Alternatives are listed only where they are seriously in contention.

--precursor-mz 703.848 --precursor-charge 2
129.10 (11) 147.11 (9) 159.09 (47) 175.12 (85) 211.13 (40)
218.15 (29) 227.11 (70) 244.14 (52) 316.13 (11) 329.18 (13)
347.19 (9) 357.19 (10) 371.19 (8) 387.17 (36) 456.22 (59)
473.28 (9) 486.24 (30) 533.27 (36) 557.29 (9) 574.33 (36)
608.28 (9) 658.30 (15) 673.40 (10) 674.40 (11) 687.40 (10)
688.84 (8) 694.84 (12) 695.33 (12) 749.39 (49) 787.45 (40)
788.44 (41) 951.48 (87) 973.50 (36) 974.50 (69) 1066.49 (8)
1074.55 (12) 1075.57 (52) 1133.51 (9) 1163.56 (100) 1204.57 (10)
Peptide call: SRPDAMPQSYVR, near certain
PTMs: none
Chemical formula: C59H95N19O19S
Calculated mass: 1405.6772 Da
Explained intensity: 47%
Backbone bonds with an ion: 6 of 11
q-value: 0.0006
Species: Brucella abortus
Observed mass: 1405.681 Da
Specificity: one end was not made by the enzyme
Ions assigned: 175.12 y1; 227.11 b2-NH3; 244.14 b2; 456.22 b4; 608.28 b11-NH3^2; 658.30 b6; 694.84 parent-H2O^2; 695.33 parent-NH3^2; 749.39 y6; 951.48 y8; 1066.49 y9; 1133.51 b10; 1163.56 y10

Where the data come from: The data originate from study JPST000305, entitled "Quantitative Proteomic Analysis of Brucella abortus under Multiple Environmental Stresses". Sample: Brucella abortus. Sample details: strain: 104-M; material: cells. The proteins underwent trypsin digestion. Acquisition was done on Q Exactive.